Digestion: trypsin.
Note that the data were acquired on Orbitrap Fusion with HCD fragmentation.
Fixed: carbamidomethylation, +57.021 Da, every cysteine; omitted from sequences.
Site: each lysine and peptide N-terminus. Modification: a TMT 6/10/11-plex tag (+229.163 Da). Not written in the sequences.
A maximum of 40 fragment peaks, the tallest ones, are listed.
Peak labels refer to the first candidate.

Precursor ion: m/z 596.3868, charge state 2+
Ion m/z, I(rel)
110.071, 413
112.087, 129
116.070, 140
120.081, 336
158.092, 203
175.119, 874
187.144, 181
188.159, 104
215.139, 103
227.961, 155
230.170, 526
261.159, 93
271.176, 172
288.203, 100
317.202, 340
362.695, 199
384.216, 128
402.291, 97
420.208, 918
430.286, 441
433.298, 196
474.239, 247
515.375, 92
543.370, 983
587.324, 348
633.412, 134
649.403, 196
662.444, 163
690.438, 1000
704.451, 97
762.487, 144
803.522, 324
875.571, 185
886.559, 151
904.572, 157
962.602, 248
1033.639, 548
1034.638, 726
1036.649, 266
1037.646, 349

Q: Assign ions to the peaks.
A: 175.119: y1; 288.203: y2; 649.403: y5; 762.487: y6; 875.571: y7; 317.202: b1; 430.286: b2; 543.370: b3; 690.438: b4; 803.522: b5; 904.572: b6; 158.092: y1-17; 271.176: y2-17; 886.559: b6-18; 402.291: a2; 515.375: a3; 662.444: a4; 187.144: internal-IT-28; 215.139: internal-IT; 261.159: internal-IF; 112.087: immonium R-17; 120.081: immonium F; 230.170: intact tag

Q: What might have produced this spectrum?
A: {"SLIFITLR": "secure, 99%"}

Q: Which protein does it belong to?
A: Asparagine--tRNA ligase, cytoplasmic (AsnRS, Q9V434), residues 153 to 160.